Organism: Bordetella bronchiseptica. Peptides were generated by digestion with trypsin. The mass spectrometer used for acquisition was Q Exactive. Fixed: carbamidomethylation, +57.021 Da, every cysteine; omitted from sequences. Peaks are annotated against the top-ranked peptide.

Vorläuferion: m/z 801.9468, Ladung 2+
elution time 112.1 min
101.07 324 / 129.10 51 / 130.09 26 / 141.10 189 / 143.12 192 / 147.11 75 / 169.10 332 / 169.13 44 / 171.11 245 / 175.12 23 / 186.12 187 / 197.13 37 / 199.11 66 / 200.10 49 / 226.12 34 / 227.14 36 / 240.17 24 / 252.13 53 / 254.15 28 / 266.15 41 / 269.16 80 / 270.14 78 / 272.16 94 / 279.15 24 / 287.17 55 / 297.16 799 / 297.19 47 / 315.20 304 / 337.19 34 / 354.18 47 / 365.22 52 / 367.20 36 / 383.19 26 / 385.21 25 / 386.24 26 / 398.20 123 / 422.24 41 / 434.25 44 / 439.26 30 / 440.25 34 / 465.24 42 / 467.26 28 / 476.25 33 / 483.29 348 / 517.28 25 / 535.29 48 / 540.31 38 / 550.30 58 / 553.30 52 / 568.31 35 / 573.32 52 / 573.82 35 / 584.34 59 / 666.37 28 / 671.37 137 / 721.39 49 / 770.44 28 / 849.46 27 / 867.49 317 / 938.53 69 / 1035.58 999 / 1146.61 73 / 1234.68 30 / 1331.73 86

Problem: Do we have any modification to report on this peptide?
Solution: No reportable modification.

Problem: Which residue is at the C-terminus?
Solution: K, that is, lysine.

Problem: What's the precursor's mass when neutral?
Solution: 1601.879 Da, obtained as 2 × (m/z − 1.00728).

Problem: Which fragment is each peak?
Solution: 147.11 [y1]; 315.20 [y3]; 386.24 [y4]; 483.29 [y5]; 584.34 [y6]; 671.37 [y7]; 770.44 [y8]; 867.49 [y9]; 434.25 [y9^2]; 938.53 [y10]; 1035.58 [y11]; 1234.68 [y13]; 1331.73 [y14]; 666.37 [y14^2]; 171.11 [b2]; 272.16 [b3]; 440.25 [b5]; 568.31 [b6]; 129.10 [y1-H2O]; 130.09 [y1-NH3]; 297.19 [y3-H2O]; 1146.61 [y12-NH3]; 573.32 [y12-H2O^2]; 573.82 [y12-NH3^2]; 254.15 [b3-H2O]; 422.24 [b5-H2O]; 550.30 [b6-H2O]; 143.12 [a2]; 540.31 [a6]; 141.10 [internal PA-CO]; 169.10 [internal PA]; 169.13 [internal PV-CO]; 197.13 [internal PV]; 199.11 [internal TP]; 200.10 [internal AQ]; 226.12 [internal QP]; 252.13 [internal TPA-H2O]; 266.15 [internal PAP]; 270.14 [internal TPA]; 297.16 [internal PAQ]; 337.19 [internal PAPA]; 365.22 [internal PAPV]; 367.20 [internal TPAP]; 385.21 [internal PVST]; 398.20 [internal TPAQ]; 553.30 [internal PAPVST]; 101.07 [imm(Q)]

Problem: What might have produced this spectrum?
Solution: GITPAQPAPVSTPAPAK
Probability correct: 0.99

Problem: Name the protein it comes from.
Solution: Ribonuclease E (rne, A0A0H3LUC4), residues 529 to 545.

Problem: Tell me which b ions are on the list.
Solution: b2, b3, b5 and b6.

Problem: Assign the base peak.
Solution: m/z: 1035.58 | Ion: y11 | Description: the last 11 residues (PAPVSTPAPAK), charge 1+